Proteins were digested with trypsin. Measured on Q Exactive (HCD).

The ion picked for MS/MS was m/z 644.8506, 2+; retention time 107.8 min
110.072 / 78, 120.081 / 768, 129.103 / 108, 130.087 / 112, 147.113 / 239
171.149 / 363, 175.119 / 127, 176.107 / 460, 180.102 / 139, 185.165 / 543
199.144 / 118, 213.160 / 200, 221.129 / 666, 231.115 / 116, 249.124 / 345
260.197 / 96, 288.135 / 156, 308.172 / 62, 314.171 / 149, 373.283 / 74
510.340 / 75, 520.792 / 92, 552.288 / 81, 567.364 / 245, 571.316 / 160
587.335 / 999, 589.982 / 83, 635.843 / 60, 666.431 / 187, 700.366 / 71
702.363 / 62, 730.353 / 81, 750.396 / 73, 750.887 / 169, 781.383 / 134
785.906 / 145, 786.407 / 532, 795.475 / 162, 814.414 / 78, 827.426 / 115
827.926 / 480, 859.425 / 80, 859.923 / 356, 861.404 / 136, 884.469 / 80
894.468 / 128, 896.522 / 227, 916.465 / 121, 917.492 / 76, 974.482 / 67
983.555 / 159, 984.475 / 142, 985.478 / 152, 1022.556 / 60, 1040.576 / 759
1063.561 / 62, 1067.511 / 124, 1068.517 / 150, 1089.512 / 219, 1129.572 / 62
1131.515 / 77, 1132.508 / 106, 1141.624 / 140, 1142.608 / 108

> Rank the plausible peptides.
1. FTGSTEVGHLIK, probability 99%

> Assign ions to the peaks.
[(110.072, "immonium H"), (120.081, "immonium F"), (129.103, "y1-H2O"), (130.087, "y1-NH3"), (147.113, "y1"), (221.129, "a2"), (231.115, "b2-H2O"), (249.124, "b2"), (260.197, "y2"), (288.135, "b3-H2O"), (308.172, "int GHL"), (373.283, "y3"), (510.340, "y4"), (520.792, "y10^2"), (567.364, "y5"), (571.316, "y11^2"), (635.843, "prec-H2O^2"), (666.431, "y6"), (795.475, "y7"), (896.522, "y8"), (983.555, "y9"), (1022.556, "y10-H2O"), (1040.576, "y10"), (1141.624, "y11")]

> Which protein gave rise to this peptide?
aldehyde dehydrogenase (NAD(+)) (ALDH2, A0A8V1ABW8, Gallus gallus), residues 328 to 339.

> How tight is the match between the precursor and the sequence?
Computed m/z 644.8484, giving +3.4 ppm error.

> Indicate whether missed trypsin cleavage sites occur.
No, none.

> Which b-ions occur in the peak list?
b2.